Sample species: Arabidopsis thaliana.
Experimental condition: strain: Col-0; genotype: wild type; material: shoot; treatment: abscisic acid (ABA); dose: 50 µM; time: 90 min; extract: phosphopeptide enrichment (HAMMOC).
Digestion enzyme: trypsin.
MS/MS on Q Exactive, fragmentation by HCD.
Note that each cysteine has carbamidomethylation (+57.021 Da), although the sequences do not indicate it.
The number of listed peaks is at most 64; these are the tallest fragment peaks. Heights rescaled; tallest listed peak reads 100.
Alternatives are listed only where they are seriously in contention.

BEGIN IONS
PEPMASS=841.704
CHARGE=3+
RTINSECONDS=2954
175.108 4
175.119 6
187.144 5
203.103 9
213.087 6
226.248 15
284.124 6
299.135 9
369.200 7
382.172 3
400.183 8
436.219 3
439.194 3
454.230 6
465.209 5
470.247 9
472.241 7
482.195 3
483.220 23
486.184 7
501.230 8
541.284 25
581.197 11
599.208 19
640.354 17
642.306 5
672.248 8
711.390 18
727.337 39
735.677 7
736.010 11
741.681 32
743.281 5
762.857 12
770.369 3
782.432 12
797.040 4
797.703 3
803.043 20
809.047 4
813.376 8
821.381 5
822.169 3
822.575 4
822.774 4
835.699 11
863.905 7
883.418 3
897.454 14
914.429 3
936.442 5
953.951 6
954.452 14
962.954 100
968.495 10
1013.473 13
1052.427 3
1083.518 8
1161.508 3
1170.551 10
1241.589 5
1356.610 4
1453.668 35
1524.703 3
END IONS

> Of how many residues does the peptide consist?
Its length is 25 residues.

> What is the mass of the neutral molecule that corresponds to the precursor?
Using (m/z − 1.00728) × 3, the mass is 2522.090 Da.

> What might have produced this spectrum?
TTS(ph)QTPTTTAPDASDADAAVATGHR (90%)

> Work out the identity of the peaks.
175.119 y1 +R, 369.200 y3 +GH, 470.247 y4 +T, 541.284 y5 +A, 640.354 y6 +V, 711.390 y7 +A, 782.432 y8 +A, 897.454 y9 +D, 968.495 y10 +A, 1083.518 y11 +D, 1170.551 y12 +S, 1241.589 y13 +A, 1356.610 y14 +D, 1453.668 y15 +P, 727.337 y15++, 1524.703 y16 +A, 762.857 y16++, 813.376 y17++ +T, 863.905 y18++ +T, 914.429 y19++ +T, 962.954 y20++ +P, 1013.473 y21++ +T, 203.103 b2 +TT, 599.208 b5 +S(ph)QT, 953.951 y20-H2O++, 400.183 b4-H3PO4, 501.230 b5-H3PO4, 581.197 b5-H2O, 1052.427 b10-H2O, 175.108 a2, 809.047 parent-H3PO4+++, 835.699 parent-H2O+++, 213.087 internal PD, 284.124 internal APD, 472.241 internal PTTTA, 486.184 internal PDASD

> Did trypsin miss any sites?
No site was missed.

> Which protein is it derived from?
BEL1-like homeodomain protein 2 (BLH2, Q9SW80), residues 610 to 634; number of other genes with the same peptide: 4.

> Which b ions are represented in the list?
b2 and b5.